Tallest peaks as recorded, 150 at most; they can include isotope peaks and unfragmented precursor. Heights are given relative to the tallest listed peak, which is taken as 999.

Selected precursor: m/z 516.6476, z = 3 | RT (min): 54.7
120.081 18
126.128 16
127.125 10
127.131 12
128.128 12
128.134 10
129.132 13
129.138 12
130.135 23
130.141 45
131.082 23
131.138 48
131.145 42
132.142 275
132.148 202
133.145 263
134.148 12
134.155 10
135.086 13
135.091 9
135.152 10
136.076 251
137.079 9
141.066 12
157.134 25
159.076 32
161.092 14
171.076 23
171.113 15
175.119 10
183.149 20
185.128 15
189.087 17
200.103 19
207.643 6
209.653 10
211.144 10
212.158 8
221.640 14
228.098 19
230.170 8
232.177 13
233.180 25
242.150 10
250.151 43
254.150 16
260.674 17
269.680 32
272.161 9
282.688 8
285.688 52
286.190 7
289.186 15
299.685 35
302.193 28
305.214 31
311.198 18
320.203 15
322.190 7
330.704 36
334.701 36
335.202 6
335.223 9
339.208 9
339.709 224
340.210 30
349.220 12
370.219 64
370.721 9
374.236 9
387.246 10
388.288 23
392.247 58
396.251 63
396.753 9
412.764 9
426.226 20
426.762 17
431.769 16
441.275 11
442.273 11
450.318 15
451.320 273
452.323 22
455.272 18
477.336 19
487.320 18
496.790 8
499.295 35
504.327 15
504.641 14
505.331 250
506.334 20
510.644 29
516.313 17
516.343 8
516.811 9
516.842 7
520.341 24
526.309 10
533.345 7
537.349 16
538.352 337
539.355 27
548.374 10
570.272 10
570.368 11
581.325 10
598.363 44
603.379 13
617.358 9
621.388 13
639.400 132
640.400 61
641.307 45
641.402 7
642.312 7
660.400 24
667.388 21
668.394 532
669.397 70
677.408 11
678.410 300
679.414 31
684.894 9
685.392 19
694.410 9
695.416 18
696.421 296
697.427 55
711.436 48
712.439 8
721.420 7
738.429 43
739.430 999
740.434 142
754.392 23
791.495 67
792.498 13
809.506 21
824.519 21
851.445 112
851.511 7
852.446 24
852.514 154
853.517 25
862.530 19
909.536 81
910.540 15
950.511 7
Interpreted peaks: y1 451.32 | y2 538.35 | y2^2+ 269.68 | y3 639.40 | y3^2+ 320.20 | y4 696.42 | y5 809.51 | b1 392.25 | b2 505.33 | b3 668.39 | b4 739.43 | b5 852.51 | b6 909.54 | y2-H2O 520.34 | y2-H2O^2+ 260.67 | y3-H2O 621.39 | y3-H2O^2+ 311.20 | y4-H2O 678.41 | y4-H2O^2+ 339.71 | y5-H2O 791.50 | y5-H2O^2+ 396.25 | y6-H2O 862.53 | y6-H2O^2+ 431.77 | b2-H2O 487.32 | b4-H2O 721.42 | a2 477.34 | a4 711.44 | a5 824.52 | precursor-H2O^3+ 510.64 | GT-CO internal 131.08 | GT-H2O internal 141.07 | AL-CO internal 157.13 | GT internal 159.08 | TS-CO internal 161.09 | TS-H2O internal 171.08 | LG internal 171.11 | AL internal 185.13 | TS internal 189.09 | ALG internal 242.15 | LGT-H2O internal 254.15 | LGT internal 272.16 | Imm-Y 136.08 | cleaved tag 305.21 | reporter 126.13 | reporter 127.13 | reporter 127.13 | reporter 128.13 | reporter 128.13 | reporter 129.13 | reporter 129.14 | reporter 130.14 | reporter 130.14 | reporter 131.14 | reporter 131.15 | reporter 132.14 | reporter 132.15 | reporter 133.15 | reporter 134.15 | reporter 134.16 | reporter 135.15 | Imm-Y M+1 137.08 | y4-H2O^2+ M+1 340.21 | y5-H2O^2+ M+1 396.75 | y1 M+1 452.32 | b2 M+1 506.33 | y2 M+1 539.36 | y3 M+1 640.40 | y3 M+2 641.40 | b3 M+1 669.40 | y4-H2O M+1 679.41 | y4 M+1 697.43 | a4 M+1 712.44 | b4 M+1 740.43 | y5-H2O M+1 792.50 | b5 M+1 853.52 | b6 M+1 910.54
Best match: [TMTpro]-SLYALGTSK[TMTpro]
Posterior probability: 99%
Modifications: a TMTpro tag on the N-terminus and a TMTpro tag on K9
Precursor error: -0.4 ppm
Explained intensity: 82%
Bond coverage: 8 of 8
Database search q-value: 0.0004
Protein's organism: Mus musculus
Measured neutral mass: 1546.921 Da

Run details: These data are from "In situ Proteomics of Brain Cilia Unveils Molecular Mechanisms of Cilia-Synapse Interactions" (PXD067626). Sampled organism(s): Mus musculus. Recorded for this sample: extract: streptavidin-enriched biotinylated proteins; fraction: fraction 9. The peptides result from digestion with trypsin. Fragmentation by HCD.